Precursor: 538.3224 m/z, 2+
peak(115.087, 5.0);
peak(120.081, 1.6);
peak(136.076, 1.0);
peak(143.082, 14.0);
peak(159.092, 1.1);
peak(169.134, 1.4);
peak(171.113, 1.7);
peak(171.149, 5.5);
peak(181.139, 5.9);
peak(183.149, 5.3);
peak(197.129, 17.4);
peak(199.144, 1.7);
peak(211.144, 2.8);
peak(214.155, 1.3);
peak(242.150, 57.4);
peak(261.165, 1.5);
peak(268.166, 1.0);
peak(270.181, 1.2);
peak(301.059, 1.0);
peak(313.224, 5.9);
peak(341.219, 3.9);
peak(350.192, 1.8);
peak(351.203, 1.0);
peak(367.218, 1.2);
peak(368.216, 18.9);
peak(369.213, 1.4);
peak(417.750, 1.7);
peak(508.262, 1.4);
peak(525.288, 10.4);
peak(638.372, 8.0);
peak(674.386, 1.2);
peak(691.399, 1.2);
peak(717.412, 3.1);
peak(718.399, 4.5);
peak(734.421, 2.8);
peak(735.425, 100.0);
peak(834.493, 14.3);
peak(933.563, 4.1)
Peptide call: AAVVPLGTWR(+6), probability 99%
Modifications: a heavy SILAC label on R10 | Calculated mass: 1074.6281 Da | Error: +2.0 ppm | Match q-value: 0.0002
Identified fragments:
mz,ion
115.087,a2
143.082,b2
159.092,immonium W
169.134,int. VP-CO
171.113,int. AV
171.149,int. VV-CO
181.139,y1
183.149,int. PL-CO
197.129,int. VP
199.144,int. VV
211.144,int. PL
214.155,a3
242.150,b3
268.166,int. PLG
270.181,int. AVV
313.224,a4
341.219,b4
350.192,y2-NH3
367.218,y2
368.216,y6²⁺
369.213,int. PLGT
417.750,y7²⁺
508.262,y4-NH3
525.288,y4
638.372,y5
717.412,y6-H2O
718.399,y6-NH3
735.425,y6
834.493,y7
933.563,y8

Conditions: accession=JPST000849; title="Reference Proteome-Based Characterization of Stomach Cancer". Derived from Homo sapiens. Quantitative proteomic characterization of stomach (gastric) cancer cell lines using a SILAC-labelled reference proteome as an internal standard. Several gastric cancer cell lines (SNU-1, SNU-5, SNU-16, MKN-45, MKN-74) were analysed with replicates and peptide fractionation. Conditions of this sample: strain: SNU-1; material: cells; health: stomach cancer; fraction: fraction 7. Peptides were generated by digestion with trypsin. MS instrument: Q Exactive | fragmentation: HCD.